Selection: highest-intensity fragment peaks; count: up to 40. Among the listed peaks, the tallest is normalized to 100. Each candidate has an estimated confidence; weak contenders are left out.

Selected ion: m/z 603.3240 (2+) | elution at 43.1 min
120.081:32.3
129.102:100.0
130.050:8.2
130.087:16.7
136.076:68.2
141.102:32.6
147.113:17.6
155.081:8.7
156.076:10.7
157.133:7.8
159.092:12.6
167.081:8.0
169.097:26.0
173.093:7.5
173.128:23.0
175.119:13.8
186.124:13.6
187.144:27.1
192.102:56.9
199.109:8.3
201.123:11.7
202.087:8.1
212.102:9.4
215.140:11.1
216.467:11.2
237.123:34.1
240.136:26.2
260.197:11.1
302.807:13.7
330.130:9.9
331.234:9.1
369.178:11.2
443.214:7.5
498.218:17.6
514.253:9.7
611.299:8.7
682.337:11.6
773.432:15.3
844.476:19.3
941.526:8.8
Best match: YTPAAEEIAIK
How sure: 0.99
Modifications: none
Bonds covered: 6 of 10
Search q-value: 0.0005
Order not fixed by the main ion series: Y1-T2, A5-I8
Fragment assignments:
120.081:32.3 = n/a
129.102:100.0 = y1-H2O
130.050:8.2 = n/a
130.087:16.7 = y1-NH3
136.076:68.2 = Y immonium
141.102:32.6 = n/a
147.113:17.6 = y1
155.081:8.7 = n/a
156.076:10.7 = n/a
157.133:7.8 = n/a
159.092:12.6 = n/a
167.081:8.0 = n/a
169.097:26.0 = n/a
173.093:7.5 = n/a
173.128:23.0 = n/a
175.119:13.8 = n/a
186.124:13.6 = n/a
187.144:27.1 = n/a
192.102:56.9 = n/a
199.109:8.3 = n/a
201.123:11.7 = n/a
202.087:8.1 = n/a
212.102:9.4 = n/a
215.140:11.1 = n/a
216.467:11.2 = n/a
237.123:34.1 = a2
240.136:26.2 = internal-PAA
260.197:11.1 = y2
302.807:13.7 = n/a
330.130:9.9 = internal-AEE
331.234:9.1 = y3
369.178:11.2 = internal-PAAE
443.214:7.5 = internal-AEEI
498.218:17.6 = internal-PAAEE
514.253:9.7 = n/a
611.299:8.7 = internal-PAAEEI
682.337:11.6 = n/a
773.432:15.3 = y7
844.476:19.3 = y8
941.526:8.8 = y9

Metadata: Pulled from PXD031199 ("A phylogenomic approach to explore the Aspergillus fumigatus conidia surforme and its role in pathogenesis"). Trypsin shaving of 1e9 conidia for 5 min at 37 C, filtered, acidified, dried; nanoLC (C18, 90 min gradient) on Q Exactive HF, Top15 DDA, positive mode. The sample: material: conidial surface peptides (trypsin shaving); medium: potato dextrose agar. Enzyme: trypsin. MS instrument: Q Exactive HF.